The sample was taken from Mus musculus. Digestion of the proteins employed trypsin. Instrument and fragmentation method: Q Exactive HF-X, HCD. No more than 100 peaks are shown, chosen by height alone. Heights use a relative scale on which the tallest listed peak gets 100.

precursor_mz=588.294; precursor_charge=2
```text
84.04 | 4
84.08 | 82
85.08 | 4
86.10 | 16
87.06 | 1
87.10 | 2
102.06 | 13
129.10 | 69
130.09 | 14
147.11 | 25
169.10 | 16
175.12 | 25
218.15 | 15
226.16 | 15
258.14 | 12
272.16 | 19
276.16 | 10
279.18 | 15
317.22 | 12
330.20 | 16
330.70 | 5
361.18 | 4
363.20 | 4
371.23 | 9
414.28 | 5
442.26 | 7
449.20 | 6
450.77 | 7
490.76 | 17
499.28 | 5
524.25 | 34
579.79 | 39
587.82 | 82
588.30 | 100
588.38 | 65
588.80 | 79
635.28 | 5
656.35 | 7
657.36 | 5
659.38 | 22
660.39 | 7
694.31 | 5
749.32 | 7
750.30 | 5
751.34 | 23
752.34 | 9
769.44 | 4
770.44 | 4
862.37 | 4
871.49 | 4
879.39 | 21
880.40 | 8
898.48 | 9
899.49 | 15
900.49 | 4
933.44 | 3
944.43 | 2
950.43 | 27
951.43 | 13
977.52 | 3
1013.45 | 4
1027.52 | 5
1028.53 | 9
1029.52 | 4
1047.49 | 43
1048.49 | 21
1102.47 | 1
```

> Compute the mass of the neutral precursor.
With 1.00728 as the proton mass, (m/z − 1.00728) × 2 = 1174.573 Da.

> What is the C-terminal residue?
It is arginine (R).

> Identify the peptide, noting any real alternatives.
KPAQGGEFGER
Chance of being right: 99%
Next best: none in contention

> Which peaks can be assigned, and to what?
84.04 [imm(E-H2O)] | 84.08 [imm(K-NH3)] | 85.08 [imm(K-NH3) isotope] | 102.06 [imm(E)] | 175.12 [y1] | 226.16 [b2] | 279.18 [b3-H2O] | 361.18 [y3] | 524.25 [y10++] | 579.79 [p-NH3++] | 588.30 [p++] | 588.80 [p++ isotope] | 694.31 [y6] | 751.34 [y7] | 752.34 [y7 isotope] | 862.37 [y8-NH3] | 879.39 [y8] | 880.40 [y8 isotope] | 950.43 [y9] | 951.43 [y9 isotope] | 1047.49 [y10] | 1048.49 [y10 isotope]

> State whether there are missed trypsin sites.
No missed cleavages.

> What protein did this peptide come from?
High mobility group AT-hook 2 (Hmga2, Q6NSP9), residues 91 to 101.

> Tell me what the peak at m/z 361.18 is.
For m/z 361.18, the assignment is y3: the last 3 residues (GER), charge 1+.